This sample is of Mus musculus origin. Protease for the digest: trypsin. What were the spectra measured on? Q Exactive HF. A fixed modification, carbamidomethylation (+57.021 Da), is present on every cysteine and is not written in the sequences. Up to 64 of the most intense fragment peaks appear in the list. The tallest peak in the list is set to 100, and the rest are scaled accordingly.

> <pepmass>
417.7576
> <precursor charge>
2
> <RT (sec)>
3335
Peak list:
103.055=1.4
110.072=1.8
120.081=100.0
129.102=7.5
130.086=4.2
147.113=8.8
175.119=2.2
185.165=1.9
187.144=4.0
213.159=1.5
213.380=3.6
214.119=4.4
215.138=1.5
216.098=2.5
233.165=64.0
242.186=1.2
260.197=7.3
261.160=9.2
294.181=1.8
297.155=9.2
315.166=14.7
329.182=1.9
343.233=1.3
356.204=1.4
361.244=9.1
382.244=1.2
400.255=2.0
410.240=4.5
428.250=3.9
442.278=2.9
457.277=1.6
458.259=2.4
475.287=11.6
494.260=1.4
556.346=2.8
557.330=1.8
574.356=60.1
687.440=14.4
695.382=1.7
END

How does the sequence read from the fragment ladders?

Charge 2+ and m/z 417.7576 put the neutral mass of the precursor at 833.501 Da.

y ladder from the C-terminus, baseline water + proton = 19.018:
y1 147.113: +128.095 = K
y2 260.197: +113.084 = L/I
y3 361.244: +101.047 = T
y4 475.287: +114.043 = N
y5 574.356: +99.069 = V
y6 687.440: +113.084 = L/I
From the end of the y ladder to the whole peptide (MH+): 147.07 = F

The match is the peptide FIVNTLK. Its calculated mass is 833.501 Da. The ladders do not distinguish L from I.

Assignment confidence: 0.99
Ions assigned:
- imm(F), 120.081
- y(1)-H2O, 129.102
- y(1)-NH3, 130.086
- y(1), 147.113
- internal IV-CO, 185.165
- internal TL-CO, 187.144
- internal IV, 213.159
- internal VN, 214.119
- internal TL, 215.138
- internal NT, 216.098
- a(2), 233.165
- y(2)-H2O, 242.186
- y(2), 260.197
- b(2), 261.160
- internal VNT-H2O, 297.155
- internal VNT, 315.166
- internal NTL, 329.182
- y(3)-H2O, 343.233
- y(3), 361.244
- internal IVNT, 428.250
- y(4)-H2O, 457.277
- y(4)-NH3, 458.259
- y(4), 475.287
- y(5)-H2O, 556.346
- y(5)-NH3, 557.330
- y(5), 574.356
- y(6), 687.440